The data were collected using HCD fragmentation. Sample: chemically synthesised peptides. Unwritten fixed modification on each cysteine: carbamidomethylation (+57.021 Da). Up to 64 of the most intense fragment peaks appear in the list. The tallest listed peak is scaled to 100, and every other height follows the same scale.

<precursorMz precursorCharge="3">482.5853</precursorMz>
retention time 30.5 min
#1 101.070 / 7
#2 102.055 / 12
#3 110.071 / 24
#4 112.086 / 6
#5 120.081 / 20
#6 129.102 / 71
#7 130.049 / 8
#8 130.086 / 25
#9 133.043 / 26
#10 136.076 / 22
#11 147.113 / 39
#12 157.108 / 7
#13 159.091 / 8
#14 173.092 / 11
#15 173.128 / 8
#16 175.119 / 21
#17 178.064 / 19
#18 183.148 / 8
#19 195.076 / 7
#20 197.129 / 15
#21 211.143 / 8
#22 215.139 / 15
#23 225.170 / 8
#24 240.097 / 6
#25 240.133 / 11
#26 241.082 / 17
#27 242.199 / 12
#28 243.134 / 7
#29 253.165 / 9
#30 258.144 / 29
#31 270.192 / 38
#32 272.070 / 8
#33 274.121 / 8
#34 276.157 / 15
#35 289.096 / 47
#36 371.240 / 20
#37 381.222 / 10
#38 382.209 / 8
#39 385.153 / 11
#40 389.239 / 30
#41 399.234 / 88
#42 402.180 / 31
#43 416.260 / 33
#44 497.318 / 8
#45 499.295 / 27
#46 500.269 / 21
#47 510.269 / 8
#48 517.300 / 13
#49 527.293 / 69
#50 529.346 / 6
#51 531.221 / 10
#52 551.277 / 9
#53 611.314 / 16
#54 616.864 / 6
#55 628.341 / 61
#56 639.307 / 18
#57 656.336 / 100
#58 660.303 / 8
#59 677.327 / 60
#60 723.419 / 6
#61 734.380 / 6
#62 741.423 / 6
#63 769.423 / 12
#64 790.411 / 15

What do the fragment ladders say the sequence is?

The precursor has m/z 482.5853 and charge 3+, which gives a neutral mass of 1444.734 Da.

Beginning at water plus a proton (19.018), read the y ions from the C-terminus:
y1 147.113: +128.095 = K
y2 276.157: +129.044 = E
y3 389.239: +113.082 = L/I
y4 517.300: +128.061 = Q
y5 677.327: +160.027 = C(+57.02)
y6 790.411: +113.084 = L/I
What remains between the final y ion and the whole peptide (MH+)? 655.33 = a gap that this step does not resolve

We read the b series from the N-terminus, starting from a proton (1.007):
b2 270.192: +269.185 = a gap consistent with L/I + R
b3 399.234: +129.042 = E
b4 527.293: +128.059 = Q
b5 656.336: +129.043 = E
b6 769.423: +113.087 = L/I

What the steps support is (269.185 Da)EQELCQLEK; they leave the rest open. L stands for leucine or isoleucine, which have the same mass.

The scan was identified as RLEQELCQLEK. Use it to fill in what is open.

- RL: calculated 269.185, observed 269.185
The whole peptide comes to 1444.734 Da, against 1444.734 measured.

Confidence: secure
What each peak is: 147.113: y1 | 276.157: y2 | 389.239: y3 | 517.300: y4 | 677.327: y5 | 790.411: y6 | 270.192: b2 | 399.234: b3 | 527.293: b4 | 656.336: b5 | 769.423: b6 | 129.102: y1-H2O | 130.086: y1-NH3 | 258.144: y2-H2O | 500.269: y4-NH3 | 660.303: y5-NH3 | 253.165: b2-NH3 | 381.222: b3-H2O | 382.209: b3-NH3 | 510.269: b4-NH3 | 639.307: b5-NH3 | 242.199: a2 | 371.240: a3 | 499.295: a4 | 628.341: a5 | 741.423: a6 | 215.139: internal LE-CO | 243.134: internal LE | 274.121: internal LC | 289.096: internal CQ | 402.180: internal LCQ | 531.221: internal QELC | 101.070: immonium Q | 102.055: immonium E | 112.086: immonium R-NH3 | 133.043: immonium C(cam)